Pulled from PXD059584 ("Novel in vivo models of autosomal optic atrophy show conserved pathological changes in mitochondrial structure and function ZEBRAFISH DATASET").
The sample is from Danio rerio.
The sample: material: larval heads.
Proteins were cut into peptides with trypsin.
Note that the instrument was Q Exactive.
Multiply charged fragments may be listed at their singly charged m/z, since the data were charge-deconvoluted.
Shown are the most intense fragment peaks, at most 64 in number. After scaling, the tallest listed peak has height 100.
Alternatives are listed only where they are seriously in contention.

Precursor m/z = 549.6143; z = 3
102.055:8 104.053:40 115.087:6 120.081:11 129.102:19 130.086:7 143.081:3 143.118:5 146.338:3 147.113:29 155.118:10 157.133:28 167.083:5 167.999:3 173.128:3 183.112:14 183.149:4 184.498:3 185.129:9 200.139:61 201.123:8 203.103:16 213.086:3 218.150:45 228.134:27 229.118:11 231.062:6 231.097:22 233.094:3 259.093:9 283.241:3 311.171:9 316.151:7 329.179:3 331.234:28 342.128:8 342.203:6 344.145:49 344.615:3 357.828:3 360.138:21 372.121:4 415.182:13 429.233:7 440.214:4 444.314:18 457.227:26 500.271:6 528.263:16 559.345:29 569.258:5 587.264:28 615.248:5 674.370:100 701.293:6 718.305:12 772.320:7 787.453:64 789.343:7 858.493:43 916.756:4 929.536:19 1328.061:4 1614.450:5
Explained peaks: 147.113: y1 +K | 218.150: y2 +A | 331.234: y3 +I | 444.314: y4 +I | 559.345: y5 +D | 674.370: y6 +D | 787.453: y7 +L | 858.493: y8 +A | 929.536: y9 +A | 228.134: b2 +NL | 329.179: b3 +T | 587.264: b5 +EE | 718.305: b6 +M | 789.343: b7 +A | 129.102: y1-H2O | 130.086: y1-NH3 | 201.123: y2-NH3 | 311.171: b3-H2O | 440.214: b4-H2O | 569.258: b5-H2O | 772.320: b7-NH3 | 200.139: a2 | 115.087: int(AA-CO) | 143.081: int(AA) | 157.133: int(AL-CO) | 185.129: int(AL) | 203.103: int(TE-CO) | 213.086: int(TE-H2O) | 229.118: int(LD) | 231.062: int(DD) | 231.097: int(TE) | 259.093: int(EE) | 342.128: int(TEE-H2O) | 342.203: int(DII) | 344.145: int(LDD) | 360.138: int(TEE) | 415.182: int(ALDD) | 457.227: int(LDDI) | 102.055: immonium E | 104.053: immonium M
Candidate: NLTEEMAALDDIIAK 99%
Formula: C70H119N17O26S
Calculated monoisotopic mass: 1645.8233 Da
Bonds covered: 12 of 14
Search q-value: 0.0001
Neutral mass: 1645.821 Da
Stretches of unproven order: N1-L2